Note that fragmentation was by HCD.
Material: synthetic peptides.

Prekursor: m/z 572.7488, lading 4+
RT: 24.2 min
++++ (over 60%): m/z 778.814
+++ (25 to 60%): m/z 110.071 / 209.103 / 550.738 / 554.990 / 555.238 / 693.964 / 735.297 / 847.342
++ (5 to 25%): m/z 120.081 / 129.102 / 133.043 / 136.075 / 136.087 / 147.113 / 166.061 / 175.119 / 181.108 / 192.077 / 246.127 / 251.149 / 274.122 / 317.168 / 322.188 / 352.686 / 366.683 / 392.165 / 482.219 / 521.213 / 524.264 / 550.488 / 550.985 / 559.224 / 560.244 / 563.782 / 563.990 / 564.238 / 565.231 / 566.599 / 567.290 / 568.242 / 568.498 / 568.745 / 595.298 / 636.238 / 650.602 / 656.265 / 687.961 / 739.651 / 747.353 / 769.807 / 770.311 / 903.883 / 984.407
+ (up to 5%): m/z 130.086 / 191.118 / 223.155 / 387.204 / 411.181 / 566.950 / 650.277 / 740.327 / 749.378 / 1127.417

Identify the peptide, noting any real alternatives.
AHLC[+57.0215]LHSGERPFSC[+57.0215]DEC[+57.0215]GR (confidence 0.99)

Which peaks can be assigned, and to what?
m/z 778.814: y13++
m/z 555.238: y18++++ iso1
m/z 554.990: y18++++
m/z 693.964: y17+++
m/z 209.103: b2+
m/z 110.071: immonium H
m/z 735.297: y12++
m/z 847.342: y14++
m/z 565.231: y14+++
m/z 656.265: y16+++
m/z 568.498: prec-NH3++++
m/z 903.883: y15++
m/z 181.108: a2+
m/z 568.745: prec-NH3++++ iso1
m/z 521.213: y4+
m/z 120.081: immonium F
m/z 274.122: int. LC[+57.0215]
m/z 568.242: prec-H2O++++
m/z 251.149: int. HL
m/z 524.264: int. HLC[+57.0215]L
m/z 392.165: y3+
m/z 595.298: b5+
m/z 322.188: b3+
m/z 482.219: b4+
m/z 175.119: y1+
m/z 770.311: y13-H2O++ iso1
m/z 246.127: int. LC[+57.0215]-CO
m/z 366.683: b6++
m/z 769.807: y13-H2O++
m/z 636.238: y5+
m/z 133.043: immonium C(cam)
m/z 739.651: y18+++
m/z 223.155: int. HL-CO
m/z 1127.417: y9+
m/z 387.204: int. LC[+57.0215]L
m/z 411.181: int. HLC[+57.0215]